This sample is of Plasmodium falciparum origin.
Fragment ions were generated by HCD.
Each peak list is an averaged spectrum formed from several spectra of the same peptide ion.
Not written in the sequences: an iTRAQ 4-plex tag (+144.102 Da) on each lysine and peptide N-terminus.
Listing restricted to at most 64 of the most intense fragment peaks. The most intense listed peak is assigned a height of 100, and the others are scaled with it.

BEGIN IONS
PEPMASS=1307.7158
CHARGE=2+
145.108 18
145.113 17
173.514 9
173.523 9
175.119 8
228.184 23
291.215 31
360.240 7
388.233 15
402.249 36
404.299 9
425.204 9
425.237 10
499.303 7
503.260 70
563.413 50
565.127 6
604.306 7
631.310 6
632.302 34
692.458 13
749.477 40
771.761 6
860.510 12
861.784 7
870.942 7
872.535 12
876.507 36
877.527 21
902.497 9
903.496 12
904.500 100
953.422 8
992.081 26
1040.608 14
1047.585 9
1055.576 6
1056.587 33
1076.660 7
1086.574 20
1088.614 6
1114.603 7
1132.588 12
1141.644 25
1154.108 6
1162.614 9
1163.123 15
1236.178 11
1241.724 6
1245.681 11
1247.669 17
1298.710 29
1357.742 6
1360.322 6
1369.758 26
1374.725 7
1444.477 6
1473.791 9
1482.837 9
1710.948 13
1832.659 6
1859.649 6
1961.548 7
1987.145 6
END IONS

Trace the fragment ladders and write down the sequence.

Taking the precursor at m/z 1307.7158 with its charge of 2+, we get a neutral mass of 2613.417 Da.

The y-ion series, read from the C-terminus, with a start of 19.018 (water plus a proton):
y1 291.215: +272.197 = K(+144.10)
y2 563.413: +272.198 = K(+144.10)
y3 692.458: +129.045 = E
y4 749.477: +57.019 = G
y5 877.527: +128.050 = Q
y6 1040.608: +163.081 = Y
y7 1141.644: +101.036 = T
y9 1369.758: +228.114 = a gap that could be D + L/I, or E + V
y10 1482.837: +113.079 = L/I
y12 1710.948: +228.111 = a gap that could be D + L/I, or E + V, or M + P
Between the last y ion and the whole peptide (MH+): 903.48 = residues left unassigned

b ions, from the N-terminus, starting at a proton (1.007):
b? 388.233: +387.226 = a gap that could be R + S, after taking off the terminal +144.10
b? 503.260: +115.027 = D
b? 632.302: +129.042 = E
b? 904.500: +272.198 = K(+144.10)
b? 1132.588: +228.088 = a gap that could be M + P, or N + N
b? 1245.681: +113.093 = L/I
b? 1374.725: +129.044 = E
b? 1473.791: +99.066 = V

These steps get as far as <387.226>DEK<228.088>LEVTYQGEKK, leaving the gaps open. I and L are not distinguished.

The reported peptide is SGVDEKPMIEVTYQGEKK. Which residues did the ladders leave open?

Gap 387.226 -> (+144.10)-SGV (387.224)
Gap 228.088 -> PM (228.093)
The peptide's calculated mass is 2613.417 Da.

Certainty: near certain
What each peak is: cleaved tag at 145.108, y1 at 291.215, a3 at 360.240, b3 at 388.233, int EK at 402.249, int EKP at 499.303, b4 at 503.260, y2 at 563.413, a5 at 604.306, b5 at 632.302, y3 at 692.458, y4 at 749.477, y5-NH3 at 860.510, a6 at 876.507, y5 at 877.527, b6 at 904.500, y13^2+ at 992.081, y6 at 1040.608, y14-H2O^2+ at 1047.585, y14^2+ at 1056.587, b8 at 1132.588, y7 at 1141.644, b17-NH3^2+ at 1154.108, b17^2+ at 1162.614, b17^2+ isotope at 1163.123, b9 at 1245.681, parent-H2O^2+ at 1298.710, y9 at 1369.758, b10 at 1374.725, b11 at 1473.791, y10 at 1482.837, y12 at 1710.948